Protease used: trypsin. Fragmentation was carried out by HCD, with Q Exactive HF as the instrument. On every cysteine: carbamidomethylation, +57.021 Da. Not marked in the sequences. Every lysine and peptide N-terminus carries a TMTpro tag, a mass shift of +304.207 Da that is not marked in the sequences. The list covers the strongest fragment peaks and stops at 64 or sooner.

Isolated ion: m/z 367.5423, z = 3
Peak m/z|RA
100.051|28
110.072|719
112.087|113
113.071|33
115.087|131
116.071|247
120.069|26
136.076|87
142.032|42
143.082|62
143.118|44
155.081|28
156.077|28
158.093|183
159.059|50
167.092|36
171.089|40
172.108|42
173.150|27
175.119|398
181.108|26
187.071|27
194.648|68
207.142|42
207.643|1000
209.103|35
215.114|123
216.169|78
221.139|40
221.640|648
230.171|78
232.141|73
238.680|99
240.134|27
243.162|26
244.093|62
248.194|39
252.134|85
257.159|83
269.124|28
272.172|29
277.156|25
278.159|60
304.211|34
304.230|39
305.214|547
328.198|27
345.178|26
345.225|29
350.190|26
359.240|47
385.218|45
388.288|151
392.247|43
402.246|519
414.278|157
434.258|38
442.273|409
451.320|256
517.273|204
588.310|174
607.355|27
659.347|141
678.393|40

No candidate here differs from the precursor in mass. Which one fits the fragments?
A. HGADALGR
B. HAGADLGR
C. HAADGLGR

C, sequence HAADGLGR. Ion matches (b and y): 6 for A, 8 for B and 11 for C.

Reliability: 99%
Matched peaks: 110.072 imm. H | 221.640 b1^2 | 305.214 whole tag | 402.246 y4 | 442.273 b1 | 175.119 y1 | 517.273 y5 | 158.093 y1-17 | 588.310 y6 | 414.278 a1 | 659.347 y7 | 115.087 int(AA-28) | 215.114 y2-17 | 112.087 imm. R-17 | 257.159 b2^2 | 232.141 y2 | 143.082 int(AA) | 244.093 int(ADG) | 385.218 y4-17 | 345.225 y3 | 328.198 y3-17 | 187.071 int(AD) | 350.190 b4^2